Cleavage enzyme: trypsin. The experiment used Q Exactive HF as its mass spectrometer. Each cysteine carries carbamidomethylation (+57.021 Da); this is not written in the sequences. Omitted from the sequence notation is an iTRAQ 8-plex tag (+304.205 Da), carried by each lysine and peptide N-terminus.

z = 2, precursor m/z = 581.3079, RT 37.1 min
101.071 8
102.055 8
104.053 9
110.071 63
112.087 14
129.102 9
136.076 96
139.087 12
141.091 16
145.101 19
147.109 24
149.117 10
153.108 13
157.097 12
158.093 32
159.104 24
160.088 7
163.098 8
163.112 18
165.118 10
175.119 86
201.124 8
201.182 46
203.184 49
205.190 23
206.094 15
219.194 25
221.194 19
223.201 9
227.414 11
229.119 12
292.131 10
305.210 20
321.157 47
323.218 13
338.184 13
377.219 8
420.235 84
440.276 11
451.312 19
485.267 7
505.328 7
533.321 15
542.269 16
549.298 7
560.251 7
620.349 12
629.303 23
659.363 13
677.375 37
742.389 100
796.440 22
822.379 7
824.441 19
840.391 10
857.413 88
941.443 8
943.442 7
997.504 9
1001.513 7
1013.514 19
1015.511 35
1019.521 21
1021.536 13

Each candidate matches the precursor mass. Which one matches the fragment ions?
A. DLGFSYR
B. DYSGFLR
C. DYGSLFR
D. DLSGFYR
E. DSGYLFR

D. The b and y ions that match come to 7 for A, 3 for B, 3 for C, 10 for D and 3 for E.

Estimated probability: 90%
Labelled peaks: 742.39 -> y6 | 136.08 -> imm(Y) | 175.12 -> y1 | 420.24 -> b1 | 321.16 -> y2-NH3 | 677.38 -> b4 | 158.09 -> y1-NH3 | 629.30 -> y5 | 305.21 -> whole tag | 824.44 -> b5 | 542.27 -> y4 | 533.32 -> b2 | 112.09 -> imm(R-NH3) | 659.36 -> b4-H2O | 338.18 -> y2 | 620.35 -> b3 | 201.12 -> int. LS | 505.33 -> a2